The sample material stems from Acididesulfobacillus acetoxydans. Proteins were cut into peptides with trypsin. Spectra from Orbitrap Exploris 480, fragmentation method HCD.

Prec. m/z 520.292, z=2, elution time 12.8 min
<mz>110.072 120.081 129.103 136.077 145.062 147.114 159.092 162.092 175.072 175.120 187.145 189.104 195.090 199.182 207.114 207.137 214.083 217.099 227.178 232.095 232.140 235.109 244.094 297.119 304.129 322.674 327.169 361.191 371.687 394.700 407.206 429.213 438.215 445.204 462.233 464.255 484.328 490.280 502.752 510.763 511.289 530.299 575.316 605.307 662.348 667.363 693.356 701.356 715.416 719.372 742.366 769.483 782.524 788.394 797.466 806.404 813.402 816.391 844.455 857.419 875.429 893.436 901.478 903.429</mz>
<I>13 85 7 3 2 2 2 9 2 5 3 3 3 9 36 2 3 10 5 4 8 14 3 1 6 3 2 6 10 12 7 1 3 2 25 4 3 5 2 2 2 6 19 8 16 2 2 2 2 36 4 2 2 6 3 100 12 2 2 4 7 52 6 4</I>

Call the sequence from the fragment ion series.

At charge 2+, a precursor m/z of 520.292 gives a neutral mass of 1038.569 Da.

The y series goes from the C-terminus, and its starting value is water plus a proton (19.018):
y1 175.120: +156.102 = R
y? 490.280: +315.160 = residues not identified by this step
y? 605.307: +115.027 = D
y? 742.366: +137.059 = H
y? 813.402: +71.036 = A
Last y ion to MH+: 226.17 = perhaps L/I + L/I

These steps get as far as {226.17}AHD{315.160}R, leaving the gaps open.

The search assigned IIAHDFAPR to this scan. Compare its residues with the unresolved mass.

- II: calculated 226.168, observed 226.17
- FAP: calculated 315.158, observed 315.160
Calculated mass 1038.561 Da; observed 1038.569 Da.

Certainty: 0.99
Fragment annotation: 175.12 is y1 +R | 490.28 is y4 +FAP | 605.31 is y5 +D | 742.37 is y6 +H | 371.69 is y6++ | 813.40 is y7 +A | 407.21 is y7++ | 227.18 is b2 +II | 199.18 is a2 | 511.29 is precursor-H2O++ | 110.07 is imm(H) | 120.08 is imm(F)
Probable co-eluting peptide: FSSGSLTEGR, 2+, precursor 520.76. Ions: 232.14 is y2 | 235.11 is b2 | 462.23 is y4 | 575.32 is y5 | 662.35 is y6 | 719.37 is y7 | 806.40 is y8 | 893.44 is y9